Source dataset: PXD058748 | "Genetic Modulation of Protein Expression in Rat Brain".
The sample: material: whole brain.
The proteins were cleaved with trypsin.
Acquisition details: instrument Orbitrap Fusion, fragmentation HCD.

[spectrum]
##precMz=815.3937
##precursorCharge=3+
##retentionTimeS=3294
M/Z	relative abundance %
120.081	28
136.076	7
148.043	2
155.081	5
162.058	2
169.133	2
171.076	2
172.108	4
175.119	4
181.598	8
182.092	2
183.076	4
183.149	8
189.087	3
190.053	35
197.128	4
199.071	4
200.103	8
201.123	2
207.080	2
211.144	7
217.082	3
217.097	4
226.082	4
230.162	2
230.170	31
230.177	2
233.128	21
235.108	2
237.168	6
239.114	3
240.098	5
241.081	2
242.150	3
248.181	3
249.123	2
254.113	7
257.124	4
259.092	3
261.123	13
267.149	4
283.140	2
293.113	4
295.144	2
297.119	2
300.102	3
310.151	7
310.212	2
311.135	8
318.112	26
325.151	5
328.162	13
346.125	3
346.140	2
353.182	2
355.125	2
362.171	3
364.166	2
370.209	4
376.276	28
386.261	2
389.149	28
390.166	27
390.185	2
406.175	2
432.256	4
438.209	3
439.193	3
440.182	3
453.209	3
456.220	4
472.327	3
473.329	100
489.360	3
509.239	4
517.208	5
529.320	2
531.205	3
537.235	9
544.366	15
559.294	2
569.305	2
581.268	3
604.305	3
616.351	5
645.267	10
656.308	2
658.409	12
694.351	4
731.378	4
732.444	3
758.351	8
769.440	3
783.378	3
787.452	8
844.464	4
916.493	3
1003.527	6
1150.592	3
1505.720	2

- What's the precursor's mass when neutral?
  Result 2443.159 Da; calc: (m/z − 1.00728) × 3.

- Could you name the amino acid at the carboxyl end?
  It is lysine (K).

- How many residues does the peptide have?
  It has 18 residues.

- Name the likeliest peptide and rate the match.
  (ac)-M(ox)QAQQLPYEFFSEENAPK(tmt) (0.99)

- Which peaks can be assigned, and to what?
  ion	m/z
Imm-F	120.08
Imm-Y	136.08
a1+	162.06
internal-QA-CO	172.11
internal-LP-CO	183.15
internal-SE-CO	189.09
b1+	190.05
internal-SE-H2O	199.07
internal-QA	200.10
internal-LP	211.14
internal-SE	217.08
internal-FS-H2O	217.10
cleaved tag	230.17
internal-PY-CO	233.13
internal-FS	235.11
y2++	237.17
internal-EE-H2O	241.08
internal-QL	242.15
b2-CH4SO+	254.11
internal-QQ	257.12
internal-EE	259.09
internal-PY	261.12
internal-FF-CO	267.15
internal-NAP	283.14
internal-YE	293.11
internal-FF	295.14
b2-H2O+	300.10
b2+	318.11
b3-CH4SO+	325.15
internal-QAQ	328.16
internal-SEE	346.13
internal-QQL	370.21
y1+	376.28
b3+	389.15
internal-PYE	390.17
internal-YEF	440.18
b4-CH4SO+	453.21
internal-QAQQ	456.22
y2+	473.33
b4+	517.21
internal-PYEF	537.24
y3+	544.37
b5-CH4SO+	581.27
b5+	645.27
y4+	658.41
b6-CH4SO+	694.35
b6+	758.35
y5-H2O+	769.44
y5+	787.45
y6+	916.49
y7+	1003.53
y8+	1150.59

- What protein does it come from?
  Son of sevenless homolog 1 (Drosophila) (Sos1, A6H9Q3), residues 1 to 18.